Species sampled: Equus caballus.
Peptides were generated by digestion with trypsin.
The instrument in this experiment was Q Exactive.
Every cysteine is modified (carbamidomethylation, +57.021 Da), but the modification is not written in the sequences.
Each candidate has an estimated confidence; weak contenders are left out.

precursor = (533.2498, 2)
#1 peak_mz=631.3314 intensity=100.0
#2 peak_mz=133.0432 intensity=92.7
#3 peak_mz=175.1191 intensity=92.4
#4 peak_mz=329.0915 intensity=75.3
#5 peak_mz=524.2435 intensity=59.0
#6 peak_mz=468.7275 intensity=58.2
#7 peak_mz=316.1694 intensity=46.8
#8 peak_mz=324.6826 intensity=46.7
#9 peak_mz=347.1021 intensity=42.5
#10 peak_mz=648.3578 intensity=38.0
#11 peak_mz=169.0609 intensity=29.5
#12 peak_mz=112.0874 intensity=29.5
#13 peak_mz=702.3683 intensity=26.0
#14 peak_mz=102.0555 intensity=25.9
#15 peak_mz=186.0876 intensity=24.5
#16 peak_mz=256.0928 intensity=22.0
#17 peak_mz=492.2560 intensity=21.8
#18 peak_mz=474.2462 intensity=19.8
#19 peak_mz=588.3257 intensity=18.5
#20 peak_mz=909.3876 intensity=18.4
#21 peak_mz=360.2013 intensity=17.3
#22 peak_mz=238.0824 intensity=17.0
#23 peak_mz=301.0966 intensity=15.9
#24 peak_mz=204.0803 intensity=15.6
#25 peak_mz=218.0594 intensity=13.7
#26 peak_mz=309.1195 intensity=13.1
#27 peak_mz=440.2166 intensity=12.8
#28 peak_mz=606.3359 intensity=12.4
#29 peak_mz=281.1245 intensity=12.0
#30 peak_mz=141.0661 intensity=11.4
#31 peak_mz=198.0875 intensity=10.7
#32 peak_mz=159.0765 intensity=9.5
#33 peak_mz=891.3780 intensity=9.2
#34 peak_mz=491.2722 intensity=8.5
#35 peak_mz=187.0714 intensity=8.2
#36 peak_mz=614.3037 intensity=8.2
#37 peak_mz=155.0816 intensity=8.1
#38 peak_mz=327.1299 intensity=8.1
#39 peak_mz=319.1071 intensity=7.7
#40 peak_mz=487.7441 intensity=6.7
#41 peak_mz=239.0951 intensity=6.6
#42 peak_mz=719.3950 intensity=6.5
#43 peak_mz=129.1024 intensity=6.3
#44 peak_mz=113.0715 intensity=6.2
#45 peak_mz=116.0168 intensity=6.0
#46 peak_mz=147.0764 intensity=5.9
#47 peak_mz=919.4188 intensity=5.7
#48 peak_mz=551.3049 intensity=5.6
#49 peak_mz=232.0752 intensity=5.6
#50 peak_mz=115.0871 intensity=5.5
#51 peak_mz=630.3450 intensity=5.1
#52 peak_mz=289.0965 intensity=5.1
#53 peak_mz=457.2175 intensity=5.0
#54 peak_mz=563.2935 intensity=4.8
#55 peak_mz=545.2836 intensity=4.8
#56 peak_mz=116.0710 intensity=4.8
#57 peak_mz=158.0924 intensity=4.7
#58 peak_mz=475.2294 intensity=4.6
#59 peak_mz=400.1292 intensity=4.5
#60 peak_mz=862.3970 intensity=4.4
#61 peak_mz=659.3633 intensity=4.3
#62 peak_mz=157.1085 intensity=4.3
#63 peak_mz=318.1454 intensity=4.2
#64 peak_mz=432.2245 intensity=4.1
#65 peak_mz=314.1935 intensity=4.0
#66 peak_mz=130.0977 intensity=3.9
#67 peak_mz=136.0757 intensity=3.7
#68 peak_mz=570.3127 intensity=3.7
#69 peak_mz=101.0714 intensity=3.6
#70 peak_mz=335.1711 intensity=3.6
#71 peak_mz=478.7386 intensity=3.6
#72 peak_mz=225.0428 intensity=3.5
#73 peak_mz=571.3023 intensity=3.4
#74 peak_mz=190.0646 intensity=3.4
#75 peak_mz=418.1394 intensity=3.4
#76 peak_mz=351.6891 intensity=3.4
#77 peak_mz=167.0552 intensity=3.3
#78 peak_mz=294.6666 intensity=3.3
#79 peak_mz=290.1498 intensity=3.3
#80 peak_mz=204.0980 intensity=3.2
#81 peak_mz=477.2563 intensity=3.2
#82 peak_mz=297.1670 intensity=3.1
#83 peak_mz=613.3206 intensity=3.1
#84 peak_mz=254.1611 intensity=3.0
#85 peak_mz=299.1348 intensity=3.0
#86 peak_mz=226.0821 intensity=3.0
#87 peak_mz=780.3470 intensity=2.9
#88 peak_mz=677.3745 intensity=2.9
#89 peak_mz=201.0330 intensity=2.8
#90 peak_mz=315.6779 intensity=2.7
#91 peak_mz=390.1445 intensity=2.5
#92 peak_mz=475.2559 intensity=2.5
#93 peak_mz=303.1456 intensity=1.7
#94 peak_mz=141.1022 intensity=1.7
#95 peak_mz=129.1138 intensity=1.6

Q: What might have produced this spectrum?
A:
* EGCAPGYRR [99%]

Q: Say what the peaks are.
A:
102.0555	a1
112.0874	Imm-R-NH3
129.1138	Imm-R
133.0432	Imm-C(cam)
136.0757	Imm-Y
155.0816	int. PG
157.1085	y1-H2O
158.0924	y1-NH3
159.0765	a2
169.0609	b2-H2O
175.1191	y1
187.0714	b2
190.0646	int. GC-CO
204.0803	int. CA-CO
218.0594	int. GC
232.0752	int. CA
289.0965	int. GCA
314.1935	y2-NH3
316.1694	y5-NH3++
318.1454	int. PGY
319.1071	a3
324.6826	y5++
329.0915	b3-H2O
347.1021	b3
351.6891	y6-NH3++
360.2013	y6++
390.1445	a4
400.1292	b4-H2O
418.1394	b4
440.2166	y7++
468.7275	y8++
474.2462	int. PGYR
477.2563	y3-NH3
524.2435	precursor-H2O++
551.3049	y4
631.3314	y5-NH3
648.3578	y5
702.3683	y6-NH3
719.3950	y6
862.3970	y7-NH3
891.3780	b8
919.4188	y8-NH3

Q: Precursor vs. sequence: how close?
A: Using the theoretical m/z of 533.2484, one obtains an error of +2.7 ppm.

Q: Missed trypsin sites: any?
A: Yes, 1; the enzyme did not cut after R8.

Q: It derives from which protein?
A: Serotransferrin (TF, P27425), residues 506 to 514; it is shared, with other genes numbering 3.